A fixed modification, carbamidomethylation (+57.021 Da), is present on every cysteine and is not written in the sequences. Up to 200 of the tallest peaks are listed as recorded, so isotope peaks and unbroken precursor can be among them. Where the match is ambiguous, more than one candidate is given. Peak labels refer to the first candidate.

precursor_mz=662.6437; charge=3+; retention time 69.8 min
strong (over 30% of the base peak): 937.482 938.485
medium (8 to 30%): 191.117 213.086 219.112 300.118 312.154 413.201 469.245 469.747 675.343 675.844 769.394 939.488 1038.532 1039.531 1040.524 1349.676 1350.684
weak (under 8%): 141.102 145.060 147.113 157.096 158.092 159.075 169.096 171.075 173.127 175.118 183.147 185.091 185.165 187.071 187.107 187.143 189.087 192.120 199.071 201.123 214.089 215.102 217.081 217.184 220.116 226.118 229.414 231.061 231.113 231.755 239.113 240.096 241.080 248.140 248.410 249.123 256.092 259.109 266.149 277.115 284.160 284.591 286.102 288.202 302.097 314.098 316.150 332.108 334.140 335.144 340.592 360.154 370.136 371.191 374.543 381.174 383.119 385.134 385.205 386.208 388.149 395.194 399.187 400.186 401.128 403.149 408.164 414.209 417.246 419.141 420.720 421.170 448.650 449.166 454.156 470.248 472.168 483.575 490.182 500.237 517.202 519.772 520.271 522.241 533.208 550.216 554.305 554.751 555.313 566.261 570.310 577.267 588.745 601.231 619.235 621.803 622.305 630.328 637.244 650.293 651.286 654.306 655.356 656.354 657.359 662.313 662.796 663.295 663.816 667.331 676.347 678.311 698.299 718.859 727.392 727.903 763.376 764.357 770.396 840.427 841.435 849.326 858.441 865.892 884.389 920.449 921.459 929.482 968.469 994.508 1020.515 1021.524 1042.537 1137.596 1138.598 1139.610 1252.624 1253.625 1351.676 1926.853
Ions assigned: 141.102 int(PA-28) | 157.096 int(SP-28) | 158.092 y1-17 | 159.075 int(AD-28) | 169.096 int(PA) | 171.075 int(TS-18) | 173.127 int(VT-28) | 175.118 y1 | 185.091 int(SP) | 187.071 int(AD) | 187.107 int(DV-28) | 189.087 int(TS) | 191.117 a2 | 192.120 a2 M+1 | 199.071 int(DT-18) | 201.123 int(VT) | 213.086 int(PD) | 214.089 int(PD) M+1 | 215.102 int(DV) | 217.081 int(DT) | 219.112 b2 | 220.116 b2 M+1 | 231.061 int(DD) | 239.113 int(TH) | 288.202 y2 | 300.118 int(SPD) | 302.097 int(ADD) | 312.154 int(PDV) | 314.098 int(DDT-18) | 316.150 int(DVT) | 332.108 int(DDT) | 334.140 b3 | 335.144 b3 M+1 | 385.205 y6^2+ | 399.187 int(SPDV) | 413.201 int(PDVT) | 414.209 int(PDVT) M+1 | 417.246 y3 | 419.141 int(DDTS) | 420.720 y7^2+ | 421.170 a4 | 449.166 b4 | 469.245 y8^2+ | 469.747 y8^2+ M+1 | 470.248 y8^2+ M+2 | 519.772 y9^2+ | 520.271 y9^2+ M+1 | 550.216 b5 | 554.305 y4 | 555.313 y4 M+1 | 619.235 b6-18 | 637.244 b6 | 650.293 int(PANTHE) | 655.356 y5 | 656.354 y5 M+1 | 675.343 y12^2+ | 675.844 y12^2+ M+1 | 676.347 y12^2+ M+2 | 718.859 y13^2+ | 769.394 y6 | 770.396 y6 M+1 | 840.427 y7 | 841.435 y7 M+1 | 849.326 b8 | 920.449 y8-17 | 921.459 y8-17 M+1 | 937.482 y8 | 938.485 y8 M+1 | 939.488 y8 M+2 | 1020.515 y9-18 | 1021.524 y9-18 M+1 | 1038.532 y9 | 1039.531 y9 M+1 | 1137.596 y10 | 1138.598 y10 M+1 | 1139.610 y10 M+2 | 1252.624 y11 | 1253.625 y11 M+1 | 1349.676 y12 | 1350.684 y12 M+1 | 1351.676 y12 M+2
Ranked matches: {"FADDTSPDVTPANTHELR": "almost certain"}
PTMs: none
Chemical formula: C84H128N24O32
Theoretical neutral mass: 1984.9126 Da
Precursor mass error: -1.7 ppm
Explained intensity: 80%
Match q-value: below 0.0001
Measured neutral mass: 1984.909 Da
Residues the ladder does not order: F1-A2

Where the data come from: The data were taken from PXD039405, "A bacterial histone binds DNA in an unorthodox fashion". The sample: organism: Bdellovibrio bacteriovorus; material: cells; extract: whole cell extract; method: Q Exactive, HCD, 120 min gradient. Enzymatic digestion was performed using trypsin. Fragmentation = HCD.